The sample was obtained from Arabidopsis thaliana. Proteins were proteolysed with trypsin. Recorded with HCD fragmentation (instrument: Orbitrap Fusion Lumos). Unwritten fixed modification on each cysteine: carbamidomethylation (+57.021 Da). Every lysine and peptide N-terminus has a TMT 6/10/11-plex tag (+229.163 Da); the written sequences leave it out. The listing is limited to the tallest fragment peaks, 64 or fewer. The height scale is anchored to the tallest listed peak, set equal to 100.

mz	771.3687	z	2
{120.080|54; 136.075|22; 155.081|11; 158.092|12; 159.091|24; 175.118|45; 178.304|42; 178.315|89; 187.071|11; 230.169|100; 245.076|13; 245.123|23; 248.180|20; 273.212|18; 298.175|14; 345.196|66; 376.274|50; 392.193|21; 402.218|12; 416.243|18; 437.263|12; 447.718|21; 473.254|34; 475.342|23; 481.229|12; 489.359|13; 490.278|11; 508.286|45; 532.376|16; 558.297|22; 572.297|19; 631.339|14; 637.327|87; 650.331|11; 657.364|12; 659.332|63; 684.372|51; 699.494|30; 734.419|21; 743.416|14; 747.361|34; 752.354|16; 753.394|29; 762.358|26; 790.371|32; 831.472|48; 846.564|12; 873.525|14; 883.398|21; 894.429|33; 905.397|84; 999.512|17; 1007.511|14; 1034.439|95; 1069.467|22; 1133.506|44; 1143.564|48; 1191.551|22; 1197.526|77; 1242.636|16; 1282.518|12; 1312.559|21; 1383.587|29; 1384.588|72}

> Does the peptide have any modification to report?
Nope.

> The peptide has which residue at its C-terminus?
Arginine [R].

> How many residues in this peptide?
A total of 11 residues.

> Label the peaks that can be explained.
120.080 [immonium F], 158.092 [y1-NH3], 159.091 [immonium W], 175.118 [y1], 230.169 [intact tag], 245.076 [int. DE], 245.123 [y2-NH3], 345.196 [b1], 392.193 [y3-NH3], 402.218 [b2], 473.254 [b3], 490.278 [y4-H2O], 508.286 [y4], 631.339 [a4], 637.327 [y5], 659.332 [b4], 752.354 [y6], 762.358 [parent-H2O^2], 790.371 [b5], 883.398 [y7], 905.397 [b6], 1034.439 [b7], 1069.467 [y8], 1133.506 [b8], 1197.526 [y10]

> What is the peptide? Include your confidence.
  DGAWMDEVFSR: 99%
Further peaks fit a co-eluting peptide: DSAFCNADGDFLLVPQTGR, 3+, precursor 771.38. Ions: 558.297 [y5], 650.331 [b4], 657.364 [y6], 1282.518 [b10]